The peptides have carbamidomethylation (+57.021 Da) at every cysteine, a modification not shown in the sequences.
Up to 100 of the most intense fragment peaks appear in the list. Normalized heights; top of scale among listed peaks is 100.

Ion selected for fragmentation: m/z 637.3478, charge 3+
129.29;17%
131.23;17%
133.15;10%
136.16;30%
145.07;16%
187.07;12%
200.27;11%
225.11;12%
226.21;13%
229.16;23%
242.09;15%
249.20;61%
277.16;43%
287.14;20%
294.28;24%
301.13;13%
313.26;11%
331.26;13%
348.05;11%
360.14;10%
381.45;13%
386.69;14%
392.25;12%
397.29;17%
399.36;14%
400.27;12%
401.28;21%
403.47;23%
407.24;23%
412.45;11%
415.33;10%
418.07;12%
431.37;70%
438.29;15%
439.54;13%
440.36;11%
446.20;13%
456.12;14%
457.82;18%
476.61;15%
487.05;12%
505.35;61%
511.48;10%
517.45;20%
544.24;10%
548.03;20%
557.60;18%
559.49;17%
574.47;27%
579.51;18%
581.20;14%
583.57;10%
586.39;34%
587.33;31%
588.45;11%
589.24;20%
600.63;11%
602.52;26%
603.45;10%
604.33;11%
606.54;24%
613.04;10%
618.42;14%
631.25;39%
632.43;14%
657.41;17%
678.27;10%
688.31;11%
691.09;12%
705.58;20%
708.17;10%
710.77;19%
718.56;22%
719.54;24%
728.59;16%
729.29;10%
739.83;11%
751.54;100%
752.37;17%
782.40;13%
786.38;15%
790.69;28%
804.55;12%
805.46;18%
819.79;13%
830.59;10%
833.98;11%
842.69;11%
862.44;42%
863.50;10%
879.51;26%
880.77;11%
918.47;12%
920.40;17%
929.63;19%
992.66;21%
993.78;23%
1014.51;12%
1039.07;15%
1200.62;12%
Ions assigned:
751.54  y(7)
431.37  y(8)-H2O²⁺
249.20  a(2)
505.35  b(4)
277.16  b(2)
136.16  imm Y
879.51  y(8)
719.54  b(6)
294.28  y(2)
407.24  y(3)
992.66  y(9)
579.51  y(5)
752.37  y(7) 13C
618.42  b(5)
918.47  b(8)
Assignment: YLLDITAQLQGDTALFK (prob. 99%)
Modifications: none
Calculated mass: 1909.0197 Da
Matched intensity: 29%
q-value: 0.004
Precursor neutral mass: 1909.022 Da

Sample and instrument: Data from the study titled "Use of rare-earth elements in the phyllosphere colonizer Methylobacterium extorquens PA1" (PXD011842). organism=Methylorubrum extorquens PA1. The sample: strain: PA1; material: bacterial cells. The peptides result from digestion with trypsin. How were the spectra acquired? On Orbitrap Fusion, using HCD. Expect fragment mass errors of up to 0.5 m/z.